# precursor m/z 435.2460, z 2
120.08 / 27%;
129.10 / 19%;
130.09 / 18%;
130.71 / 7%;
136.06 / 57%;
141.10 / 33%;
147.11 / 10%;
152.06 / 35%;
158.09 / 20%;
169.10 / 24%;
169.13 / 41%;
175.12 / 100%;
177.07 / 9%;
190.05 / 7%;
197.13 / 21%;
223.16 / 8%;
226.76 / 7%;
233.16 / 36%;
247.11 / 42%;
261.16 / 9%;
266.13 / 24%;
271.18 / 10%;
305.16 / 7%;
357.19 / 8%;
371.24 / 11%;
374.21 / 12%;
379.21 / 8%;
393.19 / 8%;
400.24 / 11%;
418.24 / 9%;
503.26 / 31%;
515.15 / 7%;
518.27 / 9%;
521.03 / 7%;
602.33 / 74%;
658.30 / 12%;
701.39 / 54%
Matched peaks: 141.10 [a2], 158.09 [y1-NH3], 169.10 [b2], 169.13 [internal-PV-CO], 175.12 [y1], 197.13 [internal-PV], 357.19 [y3-NH3], 374.21 [y3], 503.26 [y4], 602.33 [y5], 701.39 [y6]
ID: APVVEQAR - firm
Theoretical neutral mass: 868.4767 Da | Mass error: +0.9 ppm | Cleavages seen: 5 of 7 | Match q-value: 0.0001 | Source protein: NADH-quinone oxidoreductase (nuoG, B4EZC5) | Position in protein: 452-459 | Species: Proteus mirabilis

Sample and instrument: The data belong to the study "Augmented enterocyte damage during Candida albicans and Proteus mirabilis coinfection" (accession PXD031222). The study's record names Candida albicans and Proteus mirabilis HI4320. Protein digestion was performed with trypsin. MS instrument: Q Exactive HF.